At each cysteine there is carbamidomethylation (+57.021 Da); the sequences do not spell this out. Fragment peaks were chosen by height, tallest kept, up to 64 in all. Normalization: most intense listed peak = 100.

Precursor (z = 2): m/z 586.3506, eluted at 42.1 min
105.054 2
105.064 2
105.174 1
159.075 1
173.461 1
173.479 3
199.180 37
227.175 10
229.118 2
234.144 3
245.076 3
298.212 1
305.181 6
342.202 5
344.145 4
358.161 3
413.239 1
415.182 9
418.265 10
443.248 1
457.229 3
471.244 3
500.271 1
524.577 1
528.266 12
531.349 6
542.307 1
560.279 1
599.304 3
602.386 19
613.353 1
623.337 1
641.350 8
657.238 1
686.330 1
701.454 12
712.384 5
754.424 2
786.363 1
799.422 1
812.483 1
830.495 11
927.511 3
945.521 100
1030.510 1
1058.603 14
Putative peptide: IIDEVAIIASK [0.99]
Formula: C53H94N12O17; Theoretical neutral mass: 1170.6860 Da; Mass error: +0.6 ppm; Share of listed intensity explained: 87%; Neutral mass: 1170.687 Da; Order taken from the database: S10-K11
Explained peaks:
945.52	y_9
199.18	a_2
602.39	y_6
1058.60	y_10
701.45	y_7
830.50	y_8
227.18	b_2
418.27	y_4
415.18	int. DEVA
641.35	b_6
305.18	y_3
531.35	y_5
342.20	b_3
344.15	int. DEV
927.51	y_9-18
471.24	b_4
245.08	int. DE
234.14	y_2
457.23	int. IDEV
358.16	int. IDE
229.12	int. ID
413.24	int. EVAI
623.34	b_6-18
443.25	a_4
298.21	int. AII
159.08	int. AS
812.48	y_8-18
613.35	a_6

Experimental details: The sample was prepared from Schizosaccharomyces japonicus. Sample conditions: material: vegetative cells; genotype: Pab2-TurboID fusion; treatment: bait: Pab2-TurboID proximity labeling; extract: streptavidin enrichment of biotinylated proteins. Proteins were subjected to digestion with trypsin. For these measurements the instrument was Orbitrap Fusion and fragmentation was done by HCD.